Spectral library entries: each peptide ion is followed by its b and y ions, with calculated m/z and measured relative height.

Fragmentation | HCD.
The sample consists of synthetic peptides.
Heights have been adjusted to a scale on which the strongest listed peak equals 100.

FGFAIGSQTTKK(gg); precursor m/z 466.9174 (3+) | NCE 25
    205.097;60 = b2
    261.156;18 = y1
    296.177;4 = y4^2
    352.166;51 = b3
    360.206;10 = y5^2
    389.251;10 = y2
    403.722;23 = y6^2
    423.203;55 = b4
    432.233;26 = y7^2
    488.775;56 = y8^2
    490.298;38 = y3
    524.293;30 = y9^2
    536.287;21 = b5
    591.346;100 = y4
    593.308;13 = b6
    597.828;32 = y10^2
    626.338;24 = y11^2
    680.340;3 = b7
    719.405;20 = y5
    806.437;31 = y6
    808.399;3 = b8
    863.458;93 = y7
    976.542;10 = y8
    1047.579;4 = y9

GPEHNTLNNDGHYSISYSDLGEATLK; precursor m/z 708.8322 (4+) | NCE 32
    147.113;11 = y1
    155.081;2 = b2
    260.197;10 = y2
    361.245;4 = y3
    366.219;4 = y7^2
    421.183;4 = b4
    432.282;11 = y4
    535.226;5 = b5
    561.324;5 = y5
    618.346;100 = y6
    636.274;5 = b6
    643.779;15 = b12^2
    725.311;22 = b13^2
    731.430;29 = y7
    749.358;5 = b7
    768.827;26 = b14^2
    825.369;13 = b15^2
    846.457;24 = y8
    868.885;38 = b16^2
    933.489;21 = y9
    950.416;5 = b17^2
    1051.446;27 = b19^2
    1092.470;4 = b10
    1149.492;4 = b11

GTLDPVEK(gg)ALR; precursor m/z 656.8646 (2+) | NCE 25
    159.076;9 = b2
    175.119;6 = y1
    272.160;3 = b3
    288.203;4 = y2
    359.240;6 = y3
    387.187;33 = b4
    463.775;70 = y7^2
    484.240;1 = b5
    521.288;28 = y8^2
    577.830;18 = y9^2
    583.309;5 = b6
    601.378;8 = y4
    628.354;4 = y10^2
    712.351;3 = b7
    730.421;13 = y5
    829.489;5 = y6
    926.542;100 = y7
    954.489;3 = b8
    1025.526;2 = b9
    1041.569;28 = y8
    1138.610;4 = b10
    1154.653;4 = y9

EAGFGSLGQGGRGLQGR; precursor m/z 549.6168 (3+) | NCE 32
    175.119;2 = y1
    201.087;3 = b2
    258.108;2 = b3
    400.728;4 = y8^2
    464.757;3 = y9^2
    493.268;27 = y10^2
    530.305;1 = y5
    549.810;21 = y11^2
    593.326;24 = y12^2
    621.837;100 = y13^2
    695.371;10 = y14^2
    723.882;40 = y15^2
    759.400;3 = y16^2

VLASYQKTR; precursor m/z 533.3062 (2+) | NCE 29
    175.119;4 = y1
    213.160;38 = b2
    276.167;4 = y2
    284.197;7 = b3
    348.195;5 = y5^2
    371.229;2 = b4
    391.711;13 = y6^2
    404.262;5 = y3
    427.230;43 = y7^2
    483.772;38 = y8^2
    532.320;11 = y4
    695.383;14 = y5
    782.416;39 = y6
    853.453;100 = y7
    966.537;8 = y8

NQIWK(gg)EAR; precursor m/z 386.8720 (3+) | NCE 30
    175.119;19 = y1
    243.109;48 = b2
    246.156;58 = y2
    309.172;11 = y4^2
    356.193;26 = b3
    375.199;100 = y3
    402.212;44 = y5^2
    458.754;5 = y6^2
    522.783;5 = y7^2
    617.337;47 = y4
    803.416;25 = y5

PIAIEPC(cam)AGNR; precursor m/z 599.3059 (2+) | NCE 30
    175.119;3 = y1
    211.144;43 = b2
    282.181;59 = b3
    337.656;5 = y6^2
    346.183;2 = y3
    395.265;12 = b4
    417.220;2 = y4
    524.308;10 = b5
    577.251;3 = y5
    674.304;96 = y6
    803.346;47 = y7
    916.431;36 = y8
    987.468;100 = y9
    1100.552;11 = y10

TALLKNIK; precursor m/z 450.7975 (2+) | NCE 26
    147.113;19 = y1
    173.092;79 = b2
    260.197;4 = y2
    286.176;35 = b3
    308.213;3 = y5^2
    364.755;98 = y6^2
    374.240;20 = y3
    399.260;6 = b4
    400.274;55 = y7^2
    502.335;46 = y4
    527.355;2 = b5
    615.419;82 = y5
    641.398;10 = b6
    728.503;100 = y6
    754.482;9 = b7
    799.540;10 = y7